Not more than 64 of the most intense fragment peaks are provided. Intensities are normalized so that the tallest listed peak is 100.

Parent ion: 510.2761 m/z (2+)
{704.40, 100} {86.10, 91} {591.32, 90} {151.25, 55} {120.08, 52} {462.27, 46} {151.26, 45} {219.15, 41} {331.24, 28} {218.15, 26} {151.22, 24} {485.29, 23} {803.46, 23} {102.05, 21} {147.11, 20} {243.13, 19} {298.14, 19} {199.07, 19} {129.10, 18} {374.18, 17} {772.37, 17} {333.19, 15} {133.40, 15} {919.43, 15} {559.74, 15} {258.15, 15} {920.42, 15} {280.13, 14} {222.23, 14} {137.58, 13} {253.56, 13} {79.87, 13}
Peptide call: ESVLEMLAK
How sure: 99%
Modifications: none; Molecular formula: C44H78N10O15S; Precursor mass error: +0.7 ppm; Matched intensity: 56%; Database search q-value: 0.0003; Residues whose order the peaks leave open: E1-S2
What each peak is:
704.40 → y6
86.10 → imm(L/I)
591.32 → y5
462.27 → y4
331.24 → y3
218.15 → y2
803.46 → y7
102.05 → a1
147.11 → y1
243.13 → internal-LE
298.14 → b3-18
199.07 → b2-18
129.10 → y1-18
374.18 → internal-LEM

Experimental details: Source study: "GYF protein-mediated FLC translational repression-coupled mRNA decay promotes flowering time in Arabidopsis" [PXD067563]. The sample originates from Arabidopsis thaliana. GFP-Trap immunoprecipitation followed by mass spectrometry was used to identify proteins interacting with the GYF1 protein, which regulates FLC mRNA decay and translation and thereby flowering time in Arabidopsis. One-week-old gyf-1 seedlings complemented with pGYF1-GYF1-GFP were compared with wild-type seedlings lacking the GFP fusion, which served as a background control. Sample details: material: seedlings; time: 1 week old; genotype: gyf-1 complemented with pGYF1-GYF1-GFP; treatment: GFP-Trap pull-down; extract: GFP-Trap immunoprecipitate, on-bead digest. Peptides were produced with trypsin as the protease. Run on Orbitrap Eclipse, fragmented with HCD.